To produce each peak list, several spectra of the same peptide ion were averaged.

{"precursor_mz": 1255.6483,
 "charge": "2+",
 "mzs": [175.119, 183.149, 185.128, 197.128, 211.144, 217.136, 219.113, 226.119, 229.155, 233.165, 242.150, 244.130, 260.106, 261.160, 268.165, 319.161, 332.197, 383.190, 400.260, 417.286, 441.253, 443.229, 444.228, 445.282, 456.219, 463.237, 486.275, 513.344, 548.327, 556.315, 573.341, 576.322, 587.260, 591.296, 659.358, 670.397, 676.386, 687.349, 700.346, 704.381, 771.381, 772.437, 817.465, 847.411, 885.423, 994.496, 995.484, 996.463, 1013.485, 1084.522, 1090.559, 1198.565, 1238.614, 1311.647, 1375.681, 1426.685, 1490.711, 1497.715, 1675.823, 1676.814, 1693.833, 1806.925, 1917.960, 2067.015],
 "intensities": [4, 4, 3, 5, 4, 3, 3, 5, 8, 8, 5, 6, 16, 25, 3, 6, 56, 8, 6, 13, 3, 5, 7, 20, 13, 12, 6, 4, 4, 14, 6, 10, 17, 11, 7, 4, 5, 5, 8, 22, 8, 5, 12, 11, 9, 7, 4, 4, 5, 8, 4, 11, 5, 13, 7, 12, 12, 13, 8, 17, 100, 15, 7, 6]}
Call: LFAIMQLPVADINAQNAIMHDGK, 0.99
Chemical formula: C111H180N30O32S2; Theoretical neutral mass: 2509.2821 Da; Bonds covered: 18 of 22; Protein match: Glycine betaine/proline betaine-binding periplasmic protein (proX, P0AFM2); Protein positions: 275-297; Organism: Escherichia coli; Stretches of unproven order: L1-F2, P8-V9, D21-K23
Annotation:
183.149	internal LP-CO
185.128	internal AI
197.128	internal PV
211.144	internal LP
219.113	internal FA
233.165	a(2)
242.150	internal QL
260.106	internal MQ
261.160	b(2)
268.165	internal PVA
319.161	y(3)
332.197	b(3)
383.190	internal PVAD
417.286	a(4)
444.228	internal AIMQ
445.282	b(4)
456.219	y(4)
463.237	internal FAIM
486.275	internal IMQL
548.327	a(5)
576.322	b(5)
587.260	y(5)
676.386	a(6)
687.349	b(6)-NH3
700.346	y(6)
704.381	b(6)
771.381	y(7)
817.465	b(7)
885.423	y(8)
996.463	y(9)-NH3
1013.485	y(9)
1084.522	y(10)
1198.565	y(11)
1311.647	y(12)
1426.685	y(13)
1497.715	y(14)
1675.823	y(16)-H2O
1676.814	y(16)-NH3
1693.833	y(16)
1806.925	y(17)
1917.960	y(18)-NH3

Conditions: This sample is of Escherichia coli origin. These are HCD spectra.